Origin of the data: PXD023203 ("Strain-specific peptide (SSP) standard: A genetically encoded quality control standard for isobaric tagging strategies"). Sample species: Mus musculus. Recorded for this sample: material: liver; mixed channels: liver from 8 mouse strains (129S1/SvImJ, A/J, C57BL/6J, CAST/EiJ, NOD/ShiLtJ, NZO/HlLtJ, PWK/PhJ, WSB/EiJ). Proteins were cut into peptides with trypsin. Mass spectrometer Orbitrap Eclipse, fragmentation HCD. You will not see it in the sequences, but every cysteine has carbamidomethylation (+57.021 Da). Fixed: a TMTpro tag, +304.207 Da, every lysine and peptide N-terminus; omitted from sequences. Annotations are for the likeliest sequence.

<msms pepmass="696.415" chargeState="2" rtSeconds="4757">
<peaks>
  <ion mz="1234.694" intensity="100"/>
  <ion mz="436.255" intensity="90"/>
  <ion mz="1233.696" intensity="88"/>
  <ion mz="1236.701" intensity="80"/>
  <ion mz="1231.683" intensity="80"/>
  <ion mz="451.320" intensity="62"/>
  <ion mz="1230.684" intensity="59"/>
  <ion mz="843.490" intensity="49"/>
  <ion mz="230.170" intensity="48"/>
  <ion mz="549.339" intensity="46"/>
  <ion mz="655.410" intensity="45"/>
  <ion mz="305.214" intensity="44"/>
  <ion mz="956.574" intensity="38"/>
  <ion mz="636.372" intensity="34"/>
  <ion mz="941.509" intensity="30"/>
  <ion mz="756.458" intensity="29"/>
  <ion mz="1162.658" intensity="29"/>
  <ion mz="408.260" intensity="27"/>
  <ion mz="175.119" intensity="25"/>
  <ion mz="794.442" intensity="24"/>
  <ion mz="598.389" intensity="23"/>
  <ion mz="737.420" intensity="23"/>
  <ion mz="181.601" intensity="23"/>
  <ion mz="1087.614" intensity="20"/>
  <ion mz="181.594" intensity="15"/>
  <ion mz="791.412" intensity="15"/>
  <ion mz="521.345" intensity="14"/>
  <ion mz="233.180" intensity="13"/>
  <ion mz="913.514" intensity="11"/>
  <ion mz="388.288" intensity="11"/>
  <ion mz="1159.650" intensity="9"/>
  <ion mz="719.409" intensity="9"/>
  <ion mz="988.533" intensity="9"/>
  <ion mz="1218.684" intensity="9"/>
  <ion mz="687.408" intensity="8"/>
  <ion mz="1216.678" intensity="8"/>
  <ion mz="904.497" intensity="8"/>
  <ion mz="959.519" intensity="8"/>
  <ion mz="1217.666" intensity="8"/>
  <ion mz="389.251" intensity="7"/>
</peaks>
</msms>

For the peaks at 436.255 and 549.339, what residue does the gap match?
The gap equals 113.084 and corresponds to leucine or isoleucine (L/I), which has a residue mass of 113.084.

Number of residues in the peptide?
Its length is 7 residues.

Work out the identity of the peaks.
305.214 tag ion; 408.260 a1; 436.255 b1; 451.320 y1; 521.345 a2; 549.339 b2; 598.389 y2; 636.372 b3; 655.410 y3; 687.408 precursor-H2O^2; 719.409 b4-H2O; 737.420 b4; 756.458 y4; 794.442 b5; 843.490 y5; 913.514 a6; 941.509 b6; 956.574 y6

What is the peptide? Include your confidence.
1) MLSTGFK - 0.99